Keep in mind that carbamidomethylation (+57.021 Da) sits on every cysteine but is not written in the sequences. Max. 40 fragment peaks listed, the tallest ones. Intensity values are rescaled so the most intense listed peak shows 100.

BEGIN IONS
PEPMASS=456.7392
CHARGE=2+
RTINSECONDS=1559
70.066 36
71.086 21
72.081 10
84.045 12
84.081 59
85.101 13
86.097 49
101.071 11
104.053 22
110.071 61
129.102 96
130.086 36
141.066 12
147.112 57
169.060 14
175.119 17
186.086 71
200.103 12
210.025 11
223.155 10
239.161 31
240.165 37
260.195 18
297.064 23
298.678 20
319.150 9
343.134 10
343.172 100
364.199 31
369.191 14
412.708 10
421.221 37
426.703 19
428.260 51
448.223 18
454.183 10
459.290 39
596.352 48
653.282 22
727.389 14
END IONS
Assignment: ANMHAQIK
Confidence: firm
Other contenders: none close
Mods: none; Error: -1.0 ppm; Matched intensity: 64%; Protein's organism: Homo sapiens; Order not fixed by the main ion series: A5-Q6
Marked peaks: [(129.10, "y1-H2O"), (186.09, "b2"), (110.07, "immonium H"), (84.08, "immonium K-NH3"), (147.11, "y1"), (86.10, "immonium L/I"), (596.35, "y5"), (459.29, "y4"), (421.22, "y7^2+"), (130.09, "y1-NH3"), (364.20, "y6^2+"), (104.05, "immonium M"), (653.28, "b6"), (298.68, "y5^2+"), (448.22, "prec-NH3^2+"), (260.20, "y2"), (169.06, "b2-NH3"), (727.39, "y6"), (84.05, "immonium Q-NH3"), (200.10, "internal-AQ"), (101.07, "immonium Q"), (412.71, "y7-NH3^2+"), (454.18, "b4")]

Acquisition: Species in the dataset: Homo sapiens and Mus musculus. Proteolysis: trypsin. The mass spectrometer used for acquisition was Q Exactive.